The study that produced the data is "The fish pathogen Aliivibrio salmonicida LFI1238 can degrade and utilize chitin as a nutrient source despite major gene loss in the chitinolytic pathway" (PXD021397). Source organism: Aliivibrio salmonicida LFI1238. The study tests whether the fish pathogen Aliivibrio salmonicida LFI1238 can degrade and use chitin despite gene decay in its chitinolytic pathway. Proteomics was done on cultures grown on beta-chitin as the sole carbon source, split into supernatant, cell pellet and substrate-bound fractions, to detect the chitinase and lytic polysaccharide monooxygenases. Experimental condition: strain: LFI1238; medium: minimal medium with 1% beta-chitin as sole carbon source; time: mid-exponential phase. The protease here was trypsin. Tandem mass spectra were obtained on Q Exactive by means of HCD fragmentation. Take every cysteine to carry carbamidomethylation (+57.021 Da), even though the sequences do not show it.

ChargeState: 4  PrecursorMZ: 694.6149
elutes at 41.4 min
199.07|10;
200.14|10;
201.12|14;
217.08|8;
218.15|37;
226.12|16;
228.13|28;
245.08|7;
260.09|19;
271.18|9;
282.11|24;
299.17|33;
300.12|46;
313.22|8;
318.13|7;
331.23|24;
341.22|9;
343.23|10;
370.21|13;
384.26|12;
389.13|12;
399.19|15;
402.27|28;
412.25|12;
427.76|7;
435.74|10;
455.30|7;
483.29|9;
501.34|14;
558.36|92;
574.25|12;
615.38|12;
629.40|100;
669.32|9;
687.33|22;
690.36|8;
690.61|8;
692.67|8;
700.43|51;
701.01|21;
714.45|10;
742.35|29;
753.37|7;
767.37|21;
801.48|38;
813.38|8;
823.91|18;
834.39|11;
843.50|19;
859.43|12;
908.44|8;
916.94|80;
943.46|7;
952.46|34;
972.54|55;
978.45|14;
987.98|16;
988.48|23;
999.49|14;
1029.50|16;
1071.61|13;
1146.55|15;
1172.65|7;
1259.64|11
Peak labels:
y2: 218.15
y3: 331.23
y4: 402.27
y5: 501.34
y6: 558.36
y7: 629.40
y8: 700.43
y9: 801.48
b3: 260.09
b4: 389.13
b6: 574.25
b7: 687.33
b8: 834.39
b10: 978.45
b15²⁺: 767.37
b16²⁺: 823.91
b17²⁺: 859.43
b18²⁺: 916.94
b19²⁺: 952.46
b20²⁺: 987.98
b21³⁺: 692.67
y2-H2O: 200.14
y2-NH3: 201.12
y3-H2O: 313.22
y4-H2O: 384.26
y10-H2O²⁺: 427.76
b7-H2O: 669.32
b18-NH3²⁺: 908.44
b19-H2O²⁺: 943.46
b21-H2O²⁺: 1029.50
precursor-NH3⁴⁺: 690.36
internal-DE-CO: 217.08
internal-AGV: 228.13
internal-DE: 245.08
internal-AAGV: 299.17
internal-GVAI: 341.22
precursor-NH3⁴⁺ 13C: 690.61
b20²⁺ 13C: 988.48
Likeliest peptide: SGDEGKLFGSIGNRDIADAATAAGVAIAK
Assignment confidence: 99%
Also possible: nothing close
Modified residues: none; Elemental formula: C118H195N35O42; Matched intensity: 68%; Bonds covered: 19 of 28; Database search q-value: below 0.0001; Taxon: Aliivibrio salmonicida; Neutral mass: 2774.430 Da; Stretches of unproven order: S1-D3, G5-K6, G9-S10, I11-D15, A28-K29